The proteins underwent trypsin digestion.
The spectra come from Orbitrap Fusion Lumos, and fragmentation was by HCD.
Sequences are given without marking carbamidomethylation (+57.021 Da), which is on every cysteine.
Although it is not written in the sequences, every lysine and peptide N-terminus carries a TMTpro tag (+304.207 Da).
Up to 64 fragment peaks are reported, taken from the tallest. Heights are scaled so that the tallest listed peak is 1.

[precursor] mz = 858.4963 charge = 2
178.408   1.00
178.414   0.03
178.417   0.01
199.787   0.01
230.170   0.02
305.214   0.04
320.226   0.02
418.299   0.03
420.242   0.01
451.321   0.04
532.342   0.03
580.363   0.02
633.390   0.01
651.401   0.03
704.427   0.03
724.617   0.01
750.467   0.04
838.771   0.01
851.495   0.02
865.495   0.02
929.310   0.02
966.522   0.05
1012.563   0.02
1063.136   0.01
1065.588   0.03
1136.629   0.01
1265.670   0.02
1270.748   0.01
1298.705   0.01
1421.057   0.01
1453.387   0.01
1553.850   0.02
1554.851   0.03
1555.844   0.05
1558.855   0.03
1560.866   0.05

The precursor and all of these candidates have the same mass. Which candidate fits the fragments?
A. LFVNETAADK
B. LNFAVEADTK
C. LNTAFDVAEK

C, peptide LNTAFDVAEK.

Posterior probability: 0.99
Peak assignments: 966.522 is b6; 451.321 is y1; 305.214 is tag ion; 750.467 is y4; 418.299 is b1; 704.427 is b4; 532.342 is b2; 1065.588 is b7; 651.401 is y3; 1265.670 is b9; 580.363 is y2; 851.495 is b5; 865.495 is y5; 1012.563 is y6; 1136.629 is b8; 633.390 is b3